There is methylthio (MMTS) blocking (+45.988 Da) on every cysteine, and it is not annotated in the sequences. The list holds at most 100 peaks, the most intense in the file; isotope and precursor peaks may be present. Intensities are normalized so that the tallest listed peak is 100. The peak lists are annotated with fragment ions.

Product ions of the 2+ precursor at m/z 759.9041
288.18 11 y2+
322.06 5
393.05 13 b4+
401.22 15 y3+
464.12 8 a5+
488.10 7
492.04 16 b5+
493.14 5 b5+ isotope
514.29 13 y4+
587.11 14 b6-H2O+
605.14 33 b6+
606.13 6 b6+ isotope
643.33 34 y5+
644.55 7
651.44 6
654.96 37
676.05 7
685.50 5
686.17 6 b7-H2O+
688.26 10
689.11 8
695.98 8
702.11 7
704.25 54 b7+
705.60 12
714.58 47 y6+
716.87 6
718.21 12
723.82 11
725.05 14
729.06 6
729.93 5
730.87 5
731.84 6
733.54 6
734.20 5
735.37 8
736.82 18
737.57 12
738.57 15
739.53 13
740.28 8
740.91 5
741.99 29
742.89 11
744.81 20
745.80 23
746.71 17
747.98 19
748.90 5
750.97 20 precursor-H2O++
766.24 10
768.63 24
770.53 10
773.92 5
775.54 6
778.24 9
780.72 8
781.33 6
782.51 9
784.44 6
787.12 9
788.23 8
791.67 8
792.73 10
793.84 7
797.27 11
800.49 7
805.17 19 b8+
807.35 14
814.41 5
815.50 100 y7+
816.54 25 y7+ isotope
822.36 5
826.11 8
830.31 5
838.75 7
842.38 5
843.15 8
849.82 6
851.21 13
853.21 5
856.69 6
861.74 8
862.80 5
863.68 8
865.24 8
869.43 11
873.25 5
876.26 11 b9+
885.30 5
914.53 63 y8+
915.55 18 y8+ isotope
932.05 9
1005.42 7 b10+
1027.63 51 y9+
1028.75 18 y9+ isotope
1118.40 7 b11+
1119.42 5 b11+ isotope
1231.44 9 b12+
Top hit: ACGDVLVTAELILR
Reliability: 99%
PTMs: only the fixed ones
Chemical formula: C65H115N17O20S2
Error: -0.6 ppm
Explained intensity: 47%
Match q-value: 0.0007
Source protein: Myoferlin (MYOF, Q9NZM1)
Position in protein: 1259-1272
Taxon: Homo sapiens
Precursor neutral mass: 1517.794 Da
Order not fixed by the main ion series: A1-D4, L13-R14

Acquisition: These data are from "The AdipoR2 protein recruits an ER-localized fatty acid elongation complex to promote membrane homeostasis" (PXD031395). The study covers Caenorhabditis elegans and Homo sapiens. Sample conditions: material: whole worms; genotype: HA::PAQR-2 (endogenous tag); extract: anti-HA immunoprecipitate; method: Orbitrap Fusion, CID ion trap. The proteins were cleaved with trypsin. Precursor fragmentation: CID. Fragment masses are of low resolution, good to about 0.5 m/z.